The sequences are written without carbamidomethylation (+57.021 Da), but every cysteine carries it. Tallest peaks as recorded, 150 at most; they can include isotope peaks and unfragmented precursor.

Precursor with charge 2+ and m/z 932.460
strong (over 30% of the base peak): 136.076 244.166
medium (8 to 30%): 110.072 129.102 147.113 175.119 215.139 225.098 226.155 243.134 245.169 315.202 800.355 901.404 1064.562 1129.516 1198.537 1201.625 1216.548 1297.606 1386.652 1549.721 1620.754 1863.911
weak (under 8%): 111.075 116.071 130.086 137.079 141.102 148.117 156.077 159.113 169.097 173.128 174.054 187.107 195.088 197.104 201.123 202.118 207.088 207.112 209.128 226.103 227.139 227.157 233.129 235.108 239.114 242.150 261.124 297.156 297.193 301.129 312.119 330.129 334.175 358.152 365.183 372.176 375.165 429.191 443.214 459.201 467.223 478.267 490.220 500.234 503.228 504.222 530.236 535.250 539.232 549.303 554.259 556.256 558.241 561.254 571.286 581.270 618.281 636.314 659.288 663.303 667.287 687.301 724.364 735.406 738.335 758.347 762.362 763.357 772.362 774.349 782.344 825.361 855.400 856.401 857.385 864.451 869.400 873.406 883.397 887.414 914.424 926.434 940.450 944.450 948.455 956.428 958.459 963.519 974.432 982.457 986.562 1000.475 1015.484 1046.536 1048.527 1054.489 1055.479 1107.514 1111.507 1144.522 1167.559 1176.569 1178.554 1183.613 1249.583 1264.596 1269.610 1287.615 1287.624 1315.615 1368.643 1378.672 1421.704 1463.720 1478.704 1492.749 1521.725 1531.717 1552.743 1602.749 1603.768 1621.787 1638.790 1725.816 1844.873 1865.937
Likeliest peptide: LEEAGYHTVESVAYAPK
Conf.: near certain
Modifications: none | Molecular formula: C84H126N20O28 | Calculated monoisotopic mass: 1862.9050 Da | Cleavages seen: 15 of 16 | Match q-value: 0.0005 | Order taken from the database: L1-E2
Assigned peaks: [(110.072, "imm(H)"), (111.075, "imm(H) 13C"), (129.102, "y1-18"), (130.086, "y1-17"), (136.076, "imm(Y)"), (137.079, "imm(Y) 13C"), (141.102, "internal AP-28"), (147.113, "y1"), (148.117, "y1 13C"), (159.113, "internal SV-28"), (169.097, "internal AP"), (173.128, "internal TV-28"), (187.107, "internal SV"), (201.123, "internal TV"), (207.112, "internal AY-28"), (215.139, "a2"), (226.155, "y2-18"), (227.139, "y2-17"), (227.157, "y2-18 13C"), (235.108, "internal AY"), (239.114, "internal HT"), (243.134, "b2"), (244.166, "y2"), (245.169, "y2 13C"), (297.193, "y3-18"), (301.129, "internal YH"), (312.119, "internal EEA-18"), (315.202, "y3"), (330.129, "internal EEA"), (334.175, "internal VAY"), (358.152, "internal GYH"), (372.176, "b3"), (429.191, "internal AGYH"), (443.214, "b4"), (459.201, "internal GYHT"), (467.223, "internal HTVE"), (478.267, "y4"), (500.234, "b5"), (549.303, "y5"), (556.256, "b10-18^2"), (663.303, "b6"), (735.406, "y7"), (772.362, "a7"), (782.344, "b7-18"), (800.355, "b7"), (864.451, "y8"), (873.406, "a8"), (883.397, "b8-18"), (901.404, "b8"), (963.519, "y9"), (982.457, "b9-18"), (1000.475, "b9"), (1064.562, "y10"), (1111.507, "b10-18"), (1129.516, "b10"), (1183.613, "y11-18"), (1198.537, "b11-18"), (1201.625, "y11"), (1216.548, "b11"), (1287.624, "a12"), (1297.606, "b12-18"), (1315.615, "b12"), (1368.643, "b13-18"), (1386.652, "b13"), (1421.704, "y13"), (1492.749, "y14"), (1521.725, "a14"), (1531.717, "b14-18"), (1549.721, "b14"), (1602.749, "b15-18"), (1620.754, "b15"), (1621.787, "y15"), (1863.911, "p")]

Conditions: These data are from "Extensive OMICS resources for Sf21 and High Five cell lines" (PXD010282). Species in the dataset: Spodoptera frugiperda and Trichoplusia ni. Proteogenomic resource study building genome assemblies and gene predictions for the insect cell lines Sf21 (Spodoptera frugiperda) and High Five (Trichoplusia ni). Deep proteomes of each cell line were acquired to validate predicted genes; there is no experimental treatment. The sample: strain: Sf21; material: cells; extract: tryptic peptides, high pH reversed-phase prefractionated; method: MaxQuant Andromeda peak list, HCD FTMS. The proteins were cleaved with trypsin. Note that fragments of known charge are reported as if singly charged.